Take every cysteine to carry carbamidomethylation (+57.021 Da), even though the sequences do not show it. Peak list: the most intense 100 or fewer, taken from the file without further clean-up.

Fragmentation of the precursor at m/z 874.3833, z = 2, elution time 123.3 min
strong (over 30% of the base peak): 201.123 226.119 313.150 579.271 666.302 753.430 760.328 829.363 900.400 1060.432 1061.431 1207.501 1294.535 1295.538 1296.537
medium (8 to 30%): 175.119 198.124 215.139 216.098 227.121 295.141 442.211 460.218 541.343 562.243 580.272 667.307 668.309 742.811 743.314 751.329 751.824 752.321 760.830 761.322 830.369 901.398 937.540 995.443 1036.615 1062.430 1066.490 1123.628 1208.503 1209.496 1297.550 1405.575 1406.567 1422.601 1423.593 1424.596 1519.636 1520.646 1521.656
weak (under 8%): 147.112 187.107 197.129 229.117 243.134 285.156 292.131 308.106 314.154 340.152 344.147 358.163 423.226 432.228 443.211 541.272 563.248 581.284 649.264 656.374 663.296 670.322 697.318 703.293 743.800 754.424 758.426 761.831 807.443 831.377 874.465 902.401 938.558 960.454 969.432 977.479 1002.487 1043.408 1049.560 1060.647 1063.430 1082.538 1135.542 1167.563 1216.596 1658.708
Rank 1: DLPQSFCAYSPCFR
Estimated probability: 0.99
Modifications: only the fixed ones
Elemental formula: C77H110N20O23S2
Error: +1.5 ppm
Cleavages seen: 10 of 13
Protein match: Serine--tRNA ligase (serS, Q6MRK1)
Position in protein: 256-269
Taxon: Bdellovibrio bacteriovorus
Residues whose order the peaks leave open: D1-L2, P11-F13
Ions assigned:
y10: 1294.535
y10 M+1: 1295.538
y8: 1060.432
int PQ: 226.119
y4: 579.271
y9: 1207.501
y5: 666.302
y8 M+1: 1061.431
y7: 900.400
y12++: 760.328
y6: 829.363
int PQS: 313.150
y10 M+2: 1296.537
a2: 201.123
y9 M+1: 1208.503
y12++ M+1: 760.830
y7 M+1: 901.398
y6 M+1: 830.369
y5 M+1: 667.307
y4 M+1: 580.272
int PQ-CO: 198.124
int PQS-H2O: 295.141
y9 M+2: 1209.496
y12: 1519.636
y8 M+2: 1062.430
y11 M+1: 1423.593
y11: 1422.601
y12-H2O++ M+2: 752.321
y12-H2O++ M+1: 751.824
y4-NH3: 562.243
y12 M+1: 1520.646
y1: 175.119
y12 M+2: 1521.656
y11-NH3: 1405.575
y5 M+2: 668.309
y12-H2O++: 751.329
y10 M+3: 1297.550
int QS: 216.098
y11-NH3 M+1: 1406.567
int PQ M+1: 227.121
int PQSF: 460.218
y11 M+2: 1424.596
b2: 229.117
y8 M+3: 1063.430
y4-NH3 M+1: 563.248
y7 M+2: 902.401
int PQS M+1: 314.154
y11-NH3++: 703.293
y8-NH3: 1043.408
b6-H2O: 670.322
y6 M+2: 831.377
int FC: 308.106

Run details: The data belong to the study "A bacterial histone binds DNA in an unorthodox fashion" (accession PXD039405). Enzyme: trypsin. The fragmentation method was HCD.